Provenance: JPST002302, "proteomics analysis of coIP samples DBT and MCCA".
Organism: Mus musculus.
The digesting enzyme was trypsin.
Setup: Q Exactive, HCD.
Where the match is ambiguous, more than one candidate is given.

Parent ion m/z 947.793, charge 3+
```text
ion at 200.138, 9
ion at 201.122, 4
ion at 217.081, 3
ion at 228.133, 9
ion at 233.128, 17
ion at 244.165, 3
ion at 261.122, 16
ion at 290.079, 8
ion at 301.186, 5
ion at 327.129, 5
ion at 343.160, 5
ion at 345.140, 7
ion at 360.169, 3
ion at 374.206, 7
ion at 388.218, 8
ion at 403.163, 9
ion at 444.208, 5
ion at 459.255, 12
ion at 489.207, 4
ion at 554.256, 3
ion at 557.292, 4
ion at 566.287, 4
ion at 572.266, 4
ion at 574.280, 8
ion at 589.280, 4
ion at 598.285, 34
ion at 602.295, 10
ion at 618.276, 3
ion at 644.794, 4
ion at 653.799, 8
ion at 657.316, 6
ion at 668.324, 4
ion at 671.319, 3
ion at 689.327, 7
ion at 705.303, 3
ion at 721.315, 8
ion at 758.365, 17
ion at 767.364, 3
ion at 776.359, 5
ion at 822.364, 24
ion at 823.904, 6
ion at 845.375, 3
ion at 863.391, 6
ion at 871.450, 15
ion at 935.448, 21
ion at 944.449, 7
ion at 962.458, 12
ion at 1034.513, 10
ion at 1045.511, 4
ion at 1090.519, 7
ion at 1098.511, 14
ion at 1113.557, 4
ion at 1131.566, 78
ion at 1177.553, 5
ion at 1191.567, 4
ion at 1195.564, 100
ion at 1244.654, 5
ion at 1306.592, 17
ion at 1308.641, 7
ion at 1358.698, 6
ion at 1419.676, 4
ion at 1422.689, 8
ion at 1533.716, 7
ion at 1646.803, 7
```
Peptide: AKC[Carbamidomethyl]ELSSSVQTDINLPYLTM[Oxidation]DASGPK
Posterior probability: 0.99
Molecular formula: C120H197N31O44S2
Cleavages seen: 23 of 25
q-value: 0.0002
Protein match: Stress-70 protein, mitochondrial (Hspa9, P38647)
Position in protein: 315-340
Peak labels:
200.138 → b2
201.122 → int(LS)
217.081 → int(TD)
228.133 → int(VQ)
233.128 → int(PY-CO)
244.165 → y2
261.122 → int(PY)
290.079 → int(C[Carbamidomethyl]E)
301.186 → y3
327.129 → int(QTD-H2O)
343.160 → int(DIN)
345.140 → int(QTD)
360.169 → b3
374.206 → int(LPY)
388.218 → y4
403.163 → int(C[Carbamidomethyl]EL)
444.208 → int(VQTD)
459.255 → y5
489.207 → b4
566.287 → y11-CH4SO++
574.280 → y6
589.280 → y11-H2O++
598.285 → y11++
602.295 → b5
644.794 → b12-H2O++
653.799 → b12++
657.316 → y7-CH4SO
671.319 → b6-H2O
689.327 → b6
721.315 → y7
758.365 → y8-CH4SO
767.364 → b14++
776.359 → b7
822.364 → y8
823.904 → b15++
845.375 → b8-H2O
863.391 → b8
871.450 → y9-CH4SO
935.448 → y9
944.449 → b9-H2O
962.458 → b9
1034.513 → y10-CH4SO
1090.519 → b10
1098.511 → y10
1131.566 → y11-CH4SO
1177.553 → y11-H2O
1191.567 → b11
1195.564 → y11
1244.654 → y12-CH4SO
1306.592 → b12
1308.641 → y12
1358.698 → y13-CH4SO
1419.676 → b13
1422.689 → y13
1533.716 → b14
1646.803 → b15